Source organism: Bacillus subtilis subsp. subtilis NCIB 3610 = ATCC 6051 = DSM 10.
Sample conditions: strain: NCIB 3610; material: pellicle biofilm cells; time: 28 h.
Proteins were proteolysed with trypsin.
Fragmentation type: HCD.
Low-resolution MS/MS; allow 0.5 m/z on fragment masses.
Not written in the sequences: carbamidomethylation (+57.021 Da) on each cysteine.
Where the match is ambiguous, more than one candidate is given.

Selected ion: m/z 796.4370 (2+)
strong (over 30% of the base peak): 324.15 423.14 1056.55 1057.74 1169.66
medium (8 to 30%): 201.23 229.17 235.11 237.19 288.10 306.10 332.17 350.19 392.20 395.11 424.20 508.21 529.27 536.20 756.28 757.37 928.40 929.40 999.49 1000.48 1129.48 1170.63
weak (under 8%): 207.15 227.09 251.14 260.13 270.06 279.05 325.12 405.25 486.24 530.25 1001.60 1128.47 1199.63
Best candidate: GEHVLPGAALLEMVR
Estimated confidence: 0.90
Modifications: none
Precursor error: +2.7 ppm
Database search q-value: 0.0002
Protein: Polyketide synthase PksL (pksL, Q05470)
Protein positions: 1084-1098
Organism: Bacillus subtilis
Order not shown by the fragments: G1-H3, P6-R15
Explained peaks:
1056.55 y10
324.15 b3
423.14 b4
1169.66 y11
1057.74 y10 isotope
536.20 b5
529.27 y10++
306.10 b3-H2O
395.11 a4
1170.63 y11 isotope
508.21 a5
424.20 b4 isotope